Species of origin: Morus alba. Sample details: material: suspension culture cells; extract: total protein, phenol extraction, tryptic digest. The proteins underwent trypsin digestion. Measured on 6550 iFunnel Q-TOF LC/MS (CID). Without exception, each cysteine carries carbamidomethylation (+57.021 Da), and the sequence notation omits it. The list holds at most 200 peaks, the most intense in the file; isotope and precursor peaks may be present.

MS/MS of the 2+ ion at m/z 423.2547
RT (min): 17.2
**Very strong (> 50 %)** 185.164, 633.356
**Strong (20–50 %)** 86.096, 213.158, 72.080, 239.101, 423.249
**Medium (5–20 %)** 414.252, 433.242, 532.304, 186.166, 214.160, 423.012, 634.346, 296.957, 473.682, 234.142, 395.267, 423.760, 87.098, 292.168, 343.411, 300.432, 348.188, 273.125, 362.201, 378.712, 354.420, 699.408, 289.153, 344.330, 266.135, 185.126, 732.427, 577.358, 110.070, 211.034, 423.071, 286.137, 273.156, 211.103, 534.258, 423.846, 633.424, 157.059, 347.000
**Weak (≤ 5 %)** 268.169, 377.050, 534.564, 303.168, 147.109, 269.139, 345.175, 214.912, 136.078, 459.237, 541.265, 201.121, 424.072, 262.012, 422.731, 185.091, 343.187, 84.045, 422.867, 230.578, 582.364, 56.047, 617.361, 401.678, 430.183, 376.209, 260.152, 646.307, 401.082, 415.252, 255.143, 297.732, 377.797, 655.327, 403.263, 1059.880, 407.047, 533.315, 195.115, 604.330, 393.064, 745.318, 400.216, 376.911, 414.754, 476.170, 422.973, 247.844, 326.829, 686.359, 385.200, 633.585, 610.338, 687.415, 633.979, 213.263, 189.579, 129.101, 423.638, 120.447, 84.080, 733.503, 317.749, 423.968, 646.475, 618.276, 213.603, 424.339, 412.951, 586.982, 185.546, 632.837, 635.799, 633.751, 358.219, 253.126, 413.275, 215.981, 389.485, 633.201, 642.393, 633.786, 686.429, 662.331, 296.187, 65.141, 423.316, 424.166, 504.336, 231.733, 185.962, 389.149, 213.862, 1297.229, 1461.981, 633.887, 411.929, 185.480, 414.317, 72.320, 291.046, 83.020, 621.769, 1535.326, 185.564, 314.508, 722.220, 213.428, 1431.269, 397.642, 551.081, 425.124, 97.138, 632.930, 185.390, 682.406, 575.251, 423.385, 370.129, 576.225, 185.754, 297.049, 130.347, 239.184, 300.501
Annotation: y2 234.142; y3 362.201; y4 433.242; y5 532.304; y6 633.356; y7 732.427; b2 213.158; b4 413.275; b7 699.408; y1-H2O 129.101; y3-NH3 345.175; b4-H2O 395.267; a2 185.164; prec-H2O 2+ 414.252; int VT 201.121; int TVAQ 400.216; imm V 72.080; imm Q-NH3 84.045; imm K-NH3 84.080; imm L/I 86.096; prec-H2O 2+ isotope 414.754
Top hit: LVTVAQSK
Estimated probability: 90%
Chemical formula: C37H68N10O12; Calculated mass: 844.5018 Da; Error: -8.2 ppm; Matched intensity: 44%; Backbone bonds with an ion: 7 of 7; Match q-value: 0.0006; Observed mass: 844.495 Da; Stretches of unproven order: none